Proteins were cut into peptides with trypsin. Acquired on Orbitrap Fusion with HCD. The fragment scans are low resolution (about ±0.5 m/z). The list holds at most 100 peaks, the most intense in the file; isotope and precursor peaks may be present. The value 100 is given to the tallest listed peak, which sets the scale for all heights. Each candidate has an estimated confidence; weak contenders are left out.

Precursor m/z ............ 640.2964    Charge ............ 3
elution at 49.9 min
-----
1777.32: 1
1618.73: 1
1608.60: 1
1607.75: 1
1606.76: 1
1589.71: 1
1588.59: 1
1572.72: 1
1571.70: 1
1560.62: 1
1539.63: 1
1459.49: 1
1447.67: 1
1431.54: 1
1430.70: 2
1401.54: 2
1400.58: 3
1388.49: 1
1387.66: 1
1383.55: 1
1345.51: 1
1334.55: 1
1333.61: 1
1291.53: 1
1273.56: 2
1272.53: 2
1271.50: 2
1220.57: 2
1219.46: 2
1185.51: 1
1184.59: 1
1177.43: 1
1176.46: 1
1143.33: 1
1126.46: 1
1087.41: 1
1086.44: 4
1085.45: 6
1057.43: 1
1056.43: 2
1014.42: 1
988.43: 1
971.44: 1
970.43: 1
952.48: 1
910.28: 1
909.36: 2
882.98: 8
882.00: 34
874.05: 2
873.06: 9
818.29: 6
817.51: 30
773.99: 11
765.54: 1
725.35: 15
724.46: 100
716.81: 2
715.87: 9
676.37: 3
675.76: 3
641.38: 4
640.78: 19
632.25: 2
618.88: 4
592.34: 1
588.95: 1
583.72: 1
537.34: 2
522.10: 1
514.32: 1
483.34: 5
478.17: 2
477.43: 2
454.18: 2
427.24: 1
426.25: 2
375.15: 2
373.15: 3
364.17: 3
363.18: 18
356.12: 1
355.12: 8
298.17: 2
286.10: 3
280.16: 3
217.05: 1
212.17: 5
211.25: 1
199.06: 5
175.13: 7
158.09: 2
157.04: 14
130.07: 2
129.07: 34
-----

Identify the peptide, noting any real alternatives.
GVESVPNYFYREDGMR
Reliability: 99%

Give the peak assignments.
724.46: y11++
129.07: a2
882.00: y14++
817.51: y13++
363.18: y3
157.04: b2
773.99: y12++
873.06: b15++ or y14-H2O++
355.12: b4-H2O
175.13: y1
483.34: y11+++
618.88: y9++
364.17: y3 iso1
675.76: y10++
286.10: b3
373.15: b4
454.18: b5-H2O
478.17: y4
1056.43: y8-NH3
909.36: y7-NH3
537.34: y8++
356.12: b4-H2O iso1
910.28: y7-NH3 iso1
1057.43: y8-NH3 iso1

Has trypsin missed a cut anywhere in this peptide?
The missed-cleavage count is 1, with no cut after R11.

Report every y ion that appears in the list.
y1, y3, y4, y8, y9, y10, y11, y12, y13 and y14.

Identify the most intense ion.
At m/z 724.46 the ion is y11++, which denotes the last 11 residues (PNYFYREDGMR), charge 2+.